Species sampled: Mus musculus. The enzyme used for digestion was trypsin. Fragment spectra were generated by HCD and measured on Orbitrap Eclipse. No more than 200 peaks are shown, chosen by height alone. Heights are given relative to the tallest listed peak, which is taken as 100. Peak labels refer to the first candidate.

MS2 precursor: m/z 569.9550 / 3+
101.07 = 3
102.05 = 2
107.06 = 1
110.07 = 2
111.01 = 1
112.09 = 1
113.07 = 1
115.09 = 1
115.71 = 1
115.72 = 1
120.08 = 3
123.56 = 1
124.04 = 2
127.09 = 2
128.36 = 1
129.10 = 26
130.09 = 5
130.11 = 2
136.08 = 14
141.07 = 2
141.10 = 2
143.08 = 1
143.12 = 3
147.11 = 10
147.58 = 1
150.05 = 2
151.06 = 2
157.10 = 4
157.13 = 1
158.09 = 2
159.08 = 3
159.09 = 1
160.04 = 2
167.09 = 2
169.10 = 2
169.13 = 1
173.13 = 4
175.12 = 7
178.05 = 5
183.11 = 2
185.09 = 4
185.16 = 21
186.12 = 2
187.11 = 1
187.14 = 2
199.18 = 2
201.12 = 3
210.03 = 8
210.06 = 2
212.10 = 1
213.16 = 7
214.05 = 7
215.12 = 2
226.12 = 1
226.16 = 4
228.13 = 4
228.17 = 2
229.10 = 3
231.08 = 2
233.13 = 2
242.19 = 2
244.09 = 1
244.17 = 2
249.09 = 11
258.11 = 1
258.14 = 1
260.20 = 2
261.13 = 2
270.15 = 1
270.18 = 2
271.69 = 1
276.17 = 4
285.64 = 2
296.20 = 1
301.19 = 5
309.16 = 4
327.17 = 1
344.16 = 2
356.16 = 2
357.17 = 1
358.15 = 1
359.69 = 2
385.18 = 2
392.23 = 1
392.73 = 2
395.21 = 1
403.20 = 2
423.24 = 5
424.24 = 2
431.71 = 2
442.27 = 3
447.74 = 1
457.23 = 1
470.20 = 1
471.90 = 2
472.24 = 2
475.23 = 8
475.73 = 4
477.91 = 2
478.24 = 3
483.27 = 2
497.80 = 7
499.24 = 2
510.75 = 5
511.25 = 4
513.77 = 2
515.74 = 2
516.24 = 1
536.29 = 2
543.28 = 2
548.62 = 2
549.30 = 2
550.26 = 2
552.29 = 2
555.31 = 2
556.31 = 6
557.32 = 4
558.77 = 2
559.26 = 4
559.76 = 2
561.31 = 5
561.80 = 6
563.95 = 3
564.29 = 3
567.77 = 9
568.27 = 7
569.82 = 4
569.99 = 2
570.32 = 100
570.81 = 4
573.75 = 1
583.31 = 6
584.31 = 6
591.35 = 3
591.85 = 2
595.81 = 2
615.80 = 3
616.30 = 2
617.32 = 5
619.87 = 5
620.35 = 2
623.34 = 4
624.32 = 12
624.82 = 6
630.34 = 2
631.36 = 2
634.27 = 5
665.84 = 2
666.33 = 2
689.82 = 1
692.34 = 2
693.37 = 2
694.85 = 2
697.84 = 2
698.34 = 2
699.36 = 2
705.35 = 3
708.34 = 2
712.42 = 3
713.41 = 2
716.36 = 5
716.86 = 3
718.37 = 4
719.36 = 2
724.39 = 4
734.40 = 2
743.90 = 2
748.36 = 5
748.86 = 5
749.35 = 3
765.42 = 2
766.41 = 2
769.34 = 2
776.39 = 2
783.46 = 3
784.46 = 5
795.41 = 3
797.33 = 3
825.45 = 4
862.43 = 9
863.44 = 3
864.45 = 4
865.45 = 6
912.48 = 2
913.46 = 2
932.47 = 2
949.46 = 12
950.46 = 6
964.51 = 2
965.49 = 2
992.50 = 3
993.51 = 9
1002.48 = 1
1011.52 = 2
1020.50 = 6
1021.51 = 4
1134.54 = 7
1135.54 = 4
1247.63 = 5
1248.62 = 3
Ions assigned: 175.12 is y1; 276.17 is y2; 423.24 is y3; 617.32 is y4; 309.16 is y4^2; 718.37 is y5; 359.69 is y5^2; 403.20 is y6^2; 862.43 is y7; 431.71 is y7^2; 949.46 is y8; 475.23 is y8^2; 1020.50 is y9; 510.75 is y9^2; 1134.54 is y10; 567.77 is y10^2; 1247.63 is y11; 624.32 is y11^2; 697.84 is y12^2; 748.36 is y13^2; 213.16 is b2; 158.09 is y1-17; 1002.48 is y9-18; 558.77 is y10-18^2; 559.26 is y10-17^2; 615.80 is y11-17^2; 665.84 is y12-64^2; 716.36 is y13-64^2; 296.20 is b3-18; 556.31 is b5-18; 708.34 is b13-17^2; 185.16 is a2; 563.95 is precursor-18^3; 564.29 is precursor-17^3; 110.07 is imm. H; 112.09 is imm. R-17; 120.08 is imm. F; 424.24 is y3+i; 475.73 is y8^2+i; 511.25 is y9^2+i; 557.32 is b5-18+i; 559.76 is y10-17^2+i; 568.27 is y10^2+i; 616.30 is y11-17^2+i; 624.82 is y11^2+i; 698.34 is y12^2+i; 716.86 is y13-64^2+i; 748.86 is y13^2+i; 863.44 is y7+i; 950.46 is y8+i; 1021.51 is y9+i; 1135.54 is y10+i
Proposed sequence: LVTM(ox)LNASGSTH(cam)FTR (confidence 90%)
Modifications: oxidation on M4 and carbamidomethylation on H12
Theoretical neutral mass: 1706.8410 Da
Precursor mass error: +1.3 ppm
Intensity explained: 32%
Bonds covered: 13 of 14
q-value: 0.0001
Protein: Mitogen-activated protein kinase kinase kinase 1 (Map3k1, P53349)
Protein positions: 833-847